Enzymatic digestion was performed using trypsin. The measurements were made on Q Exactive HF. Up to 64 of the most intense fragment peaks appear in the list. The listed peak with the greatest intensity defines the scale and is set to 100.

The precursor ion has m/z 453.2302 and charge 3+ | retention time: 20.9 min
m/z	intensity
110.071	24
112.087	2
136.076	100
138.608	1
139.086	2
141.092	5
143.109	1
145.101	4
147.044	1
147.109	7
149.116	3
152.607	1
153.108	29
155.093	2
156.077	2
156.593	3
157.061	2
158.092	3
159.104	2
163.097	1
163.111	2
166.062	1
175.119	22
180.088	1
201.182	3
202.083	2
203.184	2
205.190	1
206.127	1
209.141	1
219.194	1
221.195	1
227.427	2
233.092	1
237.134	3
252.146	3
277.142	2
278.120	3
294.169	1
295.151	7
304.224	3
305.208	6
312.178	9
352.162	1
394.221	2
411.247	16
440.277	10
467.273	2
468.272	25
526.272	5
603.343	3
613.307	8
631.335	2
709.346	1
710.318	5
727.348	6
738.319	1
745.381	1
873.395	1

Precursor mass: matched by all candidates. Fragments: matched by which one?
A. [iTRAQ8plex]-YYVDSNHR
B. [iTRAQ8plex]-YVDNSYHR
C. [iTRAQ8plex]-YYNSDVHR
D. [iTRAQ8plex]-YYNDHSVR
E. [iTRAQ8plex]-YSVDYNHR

Result: C, [iTRAQ8plex]-YYNSDVHR.

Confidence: 99%
Peak annotations: imm(Y) at 136.08 | b1 at 468.27 | imm(H) at 110.07 | y1 at 175.12 | y3 at 411.25 | a1 at 440.28 | y2 at 312.18 | y5 at 613.31 | y2-17 at 295.15 | y6 at 727.35 | y4 at 526.27 | y6-17 at 710.32 | internal-VH at 237.13 | a2 at 603.34 | y1-17 at 158.09 | y2^2+ at 156.59 | b2 at 631.34 | y3-17 at 394.22 | internal-NS at 202.08 | imm(R-17) at 112.09 | y3^2+ at 206.13 | y7-17 at 873.40 | internal-DVH at 352.16 | y2-18 at 294.17 | internal-VH-28 at 209.14 | b3 at 745.38 | y6-18 at 709.35